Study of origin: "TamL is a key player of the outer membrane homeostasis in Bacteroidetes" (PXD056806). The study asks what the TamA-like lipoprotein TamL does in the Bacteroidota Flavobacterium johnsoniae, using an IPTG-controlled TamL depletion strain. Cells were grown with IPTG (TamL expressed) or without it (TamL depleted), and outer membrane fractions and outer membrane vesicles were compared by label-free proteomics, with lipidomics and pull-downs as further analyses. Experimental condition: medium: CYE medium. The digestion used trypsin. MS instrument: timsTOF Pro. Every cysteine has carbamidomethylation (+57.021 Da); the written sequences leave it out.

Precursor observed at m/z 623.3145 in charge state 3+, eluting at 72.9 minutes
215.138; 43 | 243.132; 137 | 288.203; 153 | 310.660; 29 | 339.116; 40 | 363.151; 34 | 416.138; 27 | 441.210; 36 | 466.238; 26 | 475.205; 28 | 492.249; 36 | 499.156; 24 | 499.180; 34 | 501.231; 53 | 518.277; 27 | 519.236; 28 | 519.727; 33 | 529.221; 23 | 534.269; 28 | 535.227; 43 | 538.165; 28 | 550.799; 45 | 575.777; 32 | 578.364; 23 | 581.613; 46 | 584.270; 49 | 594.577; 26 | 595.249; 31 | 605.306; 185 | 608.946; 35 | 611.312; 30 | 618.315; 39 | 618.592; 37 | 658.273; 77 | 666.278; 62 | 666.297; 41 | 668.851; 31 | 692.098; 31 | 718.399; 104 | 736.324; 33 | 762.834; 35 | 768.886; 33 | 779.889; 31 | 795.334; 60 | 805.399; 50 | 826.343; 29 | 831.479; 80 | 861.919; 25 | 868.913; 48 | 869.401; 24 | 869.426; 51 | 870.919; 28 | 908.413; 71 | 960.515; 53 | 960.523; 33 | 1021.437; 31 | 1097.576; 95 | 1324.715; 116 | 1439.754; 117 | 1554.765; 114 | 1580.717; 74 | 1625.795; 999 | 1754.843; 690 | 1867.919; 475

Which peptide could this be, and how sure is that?
IEADDNLHEIIAMDLR - confident

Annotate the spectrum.
y2 at 288.20, y4 at 534.27, y5 at 605.31, y6 at 718.40, y7 at 831.48, y8 at 960.52, y9 at 1097.58, y11 at 1324.72, y12 at 1439.75, y13 at 1554.77, y14 at 1625.80, y15 at 1754.84, b2 at 243.13, b6 at 658.27, b8 at 908.41, b9^2 at 519.24, b10^2 at 575.78, b14 at 1580.72, y13-18^2 at 768.89, y15-18^2 at 868.91, y15-17^2 at 869.40, a2 at 215.14, prec at 1867.92

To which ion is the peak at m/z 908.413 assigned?
The m/z 908.413 peak is b8, meaning the first 8 residues (IEADDNLH), charge 1+.

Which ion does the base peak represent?
You are looking at y14 at m/z 1625.795, which corresponds to the last 14 residues (ADDNLHEIIAMDLR), charge 1+.